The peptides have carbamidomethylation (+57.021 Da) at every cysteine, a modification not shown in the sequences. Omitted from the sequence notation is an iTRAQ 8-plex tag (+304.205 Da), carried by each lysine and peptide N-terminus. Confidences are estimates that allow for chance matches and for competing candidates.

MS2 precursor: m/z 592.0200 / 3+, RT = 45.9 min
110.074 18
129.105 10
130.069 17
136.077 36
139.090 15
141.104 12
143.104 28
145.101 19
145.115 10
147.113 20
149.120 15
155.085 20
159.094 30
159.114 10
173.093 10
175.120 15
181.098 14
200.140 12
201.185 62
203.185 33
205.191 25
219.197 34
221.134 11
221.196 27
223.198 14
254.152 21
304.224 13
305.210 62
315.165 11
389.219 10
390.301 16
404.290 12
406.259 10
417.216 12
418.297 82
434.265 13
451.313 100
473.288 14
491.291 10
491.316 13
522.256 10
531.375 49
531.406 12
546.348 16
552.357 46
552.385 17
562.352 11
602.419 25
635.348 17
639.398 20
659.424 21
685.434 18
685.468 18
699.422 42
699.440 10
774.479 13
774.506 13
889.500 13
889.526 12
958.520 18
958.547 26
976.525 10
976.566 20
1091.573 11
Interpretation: LLATADSVFTK (99%)
Mods: only the fixed ones
Formula: C67[13C]14H136N18[15N]2O23
Monoisotopic mass: 1773.0498 Da
Matched intensity: 31%
Cleavages seen: 9 of 10
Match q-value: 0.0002
Taxon: Felis catus
Residues the ladder does not order: T4-A5
Assigned peaks: y1 451.313, y2 552.357, y3 699.440, b1 418.297, b2 531.375, b3 602.419, b5 774.506, b6 889.526, b7 976.566, y5-H2O 2+ 434.265, b4-H2O 685.468, b7-H2O 958.547, a1 390.301

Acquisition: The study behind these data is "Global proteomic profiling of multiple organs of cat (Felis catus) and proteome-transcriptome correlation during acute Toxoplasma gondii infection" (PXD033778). The sample analysed here came from Felis catus. Recorded for this sample: time: 7 days post-infection. Digestion: trypsin. Spectra from TripleTOF 5600.